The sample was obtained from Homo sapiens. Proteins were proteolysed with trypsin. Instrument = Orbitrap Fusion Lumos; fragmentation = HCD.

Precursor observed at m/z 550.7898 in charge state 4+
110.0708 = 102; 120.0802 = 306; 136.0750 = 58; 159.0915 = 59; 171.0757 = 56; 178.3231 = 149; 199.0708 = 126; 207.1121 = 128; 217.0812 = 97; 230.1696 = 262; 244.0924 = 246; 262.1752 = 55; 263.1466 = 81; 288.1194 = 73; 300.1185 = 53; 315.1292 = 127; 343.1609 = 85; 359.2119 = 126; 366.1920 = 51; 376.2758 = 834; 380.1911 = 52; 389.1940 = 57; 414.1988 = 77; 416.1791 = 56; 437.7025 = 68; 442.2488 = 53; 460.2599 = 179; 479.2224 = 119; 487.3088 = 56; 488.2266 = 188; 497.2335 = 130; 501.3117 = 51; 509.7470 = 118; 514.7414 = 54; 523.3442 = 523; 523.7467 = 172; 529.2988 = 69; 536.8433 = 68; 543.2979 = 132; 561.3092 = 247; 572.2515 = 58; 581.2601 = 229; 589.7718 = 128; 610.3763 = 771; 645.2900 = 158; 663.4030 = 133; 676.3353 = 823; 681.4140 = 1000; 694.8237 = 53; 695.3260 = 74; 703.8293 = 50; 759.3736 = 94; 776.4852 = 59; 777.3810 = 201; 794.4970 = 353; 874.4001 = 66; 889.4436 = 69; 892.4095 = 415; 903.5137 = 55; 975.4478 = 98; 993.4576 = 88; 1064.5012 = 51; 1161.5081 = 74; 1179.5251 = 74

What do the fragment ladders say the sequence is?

The neutral mass calculated from the precursor m/z 550.7898 and charge 4+ is 2199.130 Da.

y ladder as read from the C-terminus, with water plus a proton (19.018) as the base:
y1 376.2758: +357.2580 = K(+229.16)
y2 523.3442: +147.0684 = F
y3 610.3763: +87.0321 = S
y4 681.4140: +71.0377 = A
y5 794.4970: +113.0830 = L/I
Remainder from the last y ion to MH+: 1405.64 = residues left unassigned

The b ladder begins at 1.007 (a proton) and is read from the N-terminus:
b1 359.2119: +358.2046 = E with the terminal +229.16
b2 460.2599: +101.0480 = T
b3 561.3092: +101.0493 = T
b4 676.3353: +115.0261 = D
b5 777.3810: +101.0457 = T
b6 892.4095: +115.0285 = D
b7 993.4576: +101.0481 = T
b8 1064.5012: +71.0436 = A
b9 1179.5251: +115.0239 = D

From b 1179.5251, y 794.4970 and the neutral mass: 227.12 = a gap consistent with A + R, or L/I + N, or Q + V

The steps fix [TMT6plex]-ETTDTDTAD<gap 227.12>LASFK[TMT6plex], where a mass stands for residues that they leave open. Any L could be I.

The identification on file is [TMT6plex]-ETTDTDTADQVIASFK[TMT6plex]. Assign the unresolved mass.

- QV: calculated 227.127, observed 227.12
Its calculated mass is 2199.131 Da, and the precursor gives 2199.130.

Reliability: 99%
Fragment annotation:
681.41 → y4
376.28 → y1
676.34 → b4
610.38 → y3
523.34 → y2
892.41 → b6
794.50 → y5
120.08 → F immonium
230.17 → intact tag
561.31 → b3
244.09 → int. DQ
777.38 → b5
460.26 → b2
663.40 → y4-18
543.30 → b3-18
315.13 → int. ADQ
199.07 → int. TD-18
359.21 → b1
975.45 → b7-18
217.08 → int. TD
759.37 → b5-18
993.46 → b7
343.16 → int. DQV
414.20 → int. ADQV
1161.51 → b9-18
1179.53 → b9
288.12 → int. DTA
874.40 → b6-18
776.49 → y5-18
416.18 → int. TADQ
262.18 → y2^2
442.25 → b2-18
1064.50 → b8